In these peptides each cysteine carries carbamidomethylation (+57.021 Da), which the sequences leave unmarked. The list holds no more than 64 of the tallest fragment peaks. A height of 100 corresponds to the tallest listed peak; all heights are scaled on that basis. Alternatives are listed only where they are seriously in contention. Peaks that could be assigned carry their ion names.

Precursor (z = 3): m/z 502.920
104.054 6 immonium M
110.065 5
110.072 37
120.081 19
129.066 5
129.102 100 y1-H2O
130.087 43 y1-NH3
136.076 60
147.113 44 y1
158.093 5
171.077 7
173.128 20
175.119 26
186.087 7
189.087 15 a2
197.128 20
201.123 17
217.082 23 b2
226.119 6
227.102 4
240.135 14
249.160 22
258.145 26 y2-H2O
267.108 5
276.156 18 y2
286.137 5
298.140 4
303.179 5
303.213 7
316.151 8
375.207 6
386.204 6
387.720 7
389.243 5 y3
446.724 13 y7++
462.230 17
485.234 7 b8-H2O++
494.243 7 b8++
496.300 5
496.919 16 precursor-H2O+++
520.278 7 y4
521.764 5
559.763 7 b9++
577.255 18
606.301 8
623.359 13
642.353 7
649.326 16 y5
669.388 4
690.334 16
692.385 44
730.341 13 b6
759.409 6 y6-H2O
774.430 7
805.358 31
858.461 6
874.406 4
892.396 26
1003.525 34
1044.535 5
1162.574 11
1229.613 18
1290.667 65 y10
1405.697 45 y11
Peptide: TDLREDKEMIEK - secure
Mods: none
Elemental formula: C62H107N17O24S
Bond coverage: 9 of 11
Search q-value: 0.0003
Source protein: Ras-related C3 botulinum toxin substrate 1 (NEMVEDRAFT_v1g172175, A7SMN7)
Residues whose order the peaks leave open: L3-E5

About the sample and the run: The sample originates from Nematostella vectensis. Protease used: trypsin. Mass spectrometer used: Q Exactive. Charge deconvolution was applied to those fragments whose charge was readable.